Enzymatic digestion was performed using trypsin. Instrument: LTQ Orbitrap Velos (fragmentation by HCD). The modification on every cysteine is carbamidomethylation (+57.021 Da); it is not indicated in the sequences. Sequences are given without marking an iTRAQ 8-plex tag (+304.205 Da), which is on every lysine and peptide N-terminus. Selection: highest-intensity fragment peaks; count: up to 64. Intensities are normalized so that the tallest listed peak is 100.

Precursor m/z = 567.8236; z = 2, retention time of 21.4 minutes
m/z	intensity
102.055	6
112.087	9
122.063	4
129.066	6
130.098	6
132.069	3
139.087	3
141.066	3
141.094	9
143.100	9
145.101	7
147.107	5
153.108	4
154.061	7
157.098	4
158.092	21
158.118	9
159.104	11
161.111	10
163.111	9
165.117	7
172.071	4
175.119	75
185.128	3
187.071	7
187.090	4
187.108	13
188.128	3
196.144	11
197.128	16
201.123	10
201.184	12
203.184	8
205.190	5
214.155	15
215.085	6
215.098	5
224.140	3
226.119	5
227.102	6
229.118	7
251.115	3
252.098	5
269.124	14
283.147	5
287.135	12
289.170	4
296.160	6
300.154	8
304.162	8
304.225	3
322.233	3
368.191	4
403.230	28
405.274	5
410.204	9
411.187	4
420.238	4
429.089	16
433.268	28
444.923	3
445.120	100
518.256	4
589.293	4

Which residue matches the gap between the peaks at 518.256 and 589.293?
Gap of 71.037 observed, consistent with residue mass 71.037 for alanine (A).

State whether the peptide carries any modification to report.
No modification to report.

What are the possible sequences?
QIADVER, 0.99

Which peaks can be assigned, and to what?
102.055  imm. E
112.087  imm. R-NH3
158.092  y1-NH3
175.119  y1
287.135  y2-NH3
300.154  int IAD
304.162  y2
403.230  y3
405.274  a1
433.268  b1
518.256  y4
589.293  y5

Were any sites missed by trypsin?
Missed sites: 0.

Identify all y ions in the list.
y1, y2, y3, y4 and y5.

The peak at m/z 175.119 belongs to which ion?
The peak at m/z 175.119 is y1: the last residue (R), charge 1+.

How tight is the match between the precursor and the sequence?
Calculated m/z: 567.8246; error: -1.8 ppm.